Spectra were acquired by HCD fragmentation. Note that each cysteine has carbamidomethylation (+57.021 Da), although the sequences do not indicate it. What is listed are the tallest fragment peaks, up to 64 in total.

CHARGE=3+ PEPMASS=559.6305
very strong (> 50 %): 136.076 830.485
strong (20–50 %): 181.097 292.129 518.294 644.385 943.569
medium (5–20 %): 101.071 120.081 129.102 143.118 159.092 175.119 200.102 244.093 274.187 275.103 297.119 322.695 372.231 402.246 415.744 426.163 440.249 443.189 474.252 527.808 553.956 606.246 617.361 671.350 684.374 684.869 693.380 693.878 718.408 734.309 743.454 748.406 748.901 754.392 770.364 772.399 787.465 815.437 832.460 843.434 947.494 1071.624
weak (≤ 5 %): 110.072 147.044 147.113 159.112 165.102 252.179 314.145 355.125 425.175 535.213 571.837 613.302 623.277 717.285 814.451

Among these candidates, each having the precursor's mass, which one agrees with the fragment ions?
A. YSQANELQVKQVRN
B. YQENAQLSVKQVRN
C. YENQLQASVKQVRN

YQENAQLSVKQVRN, listed as B. Matches among the b and y ions: 4 for A, 14 for B and 8 for C.

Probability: 99%
Peaks accounted for: Imm-Q = 101.071; Imm-Y = 136.076; int. AQ = 200.102; int. EN = 244.093; b2-NH3 = 275.103; b2 = 292.129; int. NAQ = 314.145; y5++ = 322.695; y6++ = 372.231; y7++ = 415.744; int. QENA = 443.189; y9-NH3++ = 527.808; b4 = 535.213; parent-NH3+++ = 553.956; y10++ = 571.837; b5 = 606.246; y5 = 644.385; y12-H2O++ = 684.374; y12-NH3++ = 684.869; y12++ = 693.380; y12++ iso1 = 693.878; b6-NH3 = 717.285; b6 = 734.309; y6 = 743.454; y13-H2O++ = 748.406; y13-NH3++ = 748.901; y7 = 830.485; y8 = 943.569; y9 = 1071.624